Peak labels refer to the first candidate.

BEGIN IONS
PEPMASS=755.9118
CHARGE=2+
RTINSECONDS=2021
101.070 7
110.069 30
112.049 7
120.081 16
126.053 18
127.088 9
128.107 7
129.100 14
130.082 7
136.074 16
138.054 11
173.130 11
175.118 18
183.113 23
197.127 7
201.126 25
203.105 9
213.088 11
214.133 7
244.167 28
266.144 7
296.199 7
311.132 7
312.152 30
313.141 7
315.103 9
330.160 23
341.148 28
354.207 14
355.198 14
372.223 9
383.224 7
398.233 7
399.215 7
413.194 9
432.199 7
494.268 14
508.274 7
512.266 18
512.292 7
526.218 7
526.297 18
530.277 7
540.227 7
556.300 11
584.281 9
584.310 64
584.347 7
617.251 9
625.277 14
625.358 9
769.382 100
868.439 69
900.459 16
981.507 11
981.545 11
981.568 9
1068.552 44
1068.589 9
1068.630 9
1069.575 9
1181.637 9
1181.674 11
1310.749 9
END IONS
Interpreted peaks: 244.167: y2+ +PK | 372.223: y3+ +Q | 584.310: y5+ +PD | 769.382: y7+ +GQ | 868.439: y8+ +V | 981.545: y9+ +L | 1068.552: y10+ +S | 1181.637: y11+ +L | 201.126: b2+ +VT | 330.160: b3+ +E | 530.277: b5+ +LS | 129.100: y1-H2O+ | 355.198: y3-NH3+ | 183.113: b2-H2O+ | 312.152: b3-H2O+ | 512.266: b5-H2O+ | 625.358: b6-H2O+ | 173.130: a2+ | 213.088: int(PD) | 101.070: imm(Q)
Possible peptides:
1) VTELSLVGQPDQPK - 0.99
Modifications: none; Theoretical neutral mass: 1509.8039 Da; Precursor mass error: +3.4 ppm; Backbone bonds with an ion: 9 of 13; Order not fixed by the main ion series: V1-T2, G8-Q9, P10-D11, P13-K14

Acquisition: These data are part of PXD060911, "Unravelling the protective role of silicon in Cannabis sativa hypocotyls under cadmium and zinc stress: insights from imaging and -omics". Sample organism: Cannabis sativa. Recorded for this sample: material: hypocotyl; treatment: cadmium + silicon. Enzymatic digestion was performed using trypsin. Tandem mass spectra were obtained on TripleTOF 6600 by means of CID fragmentation.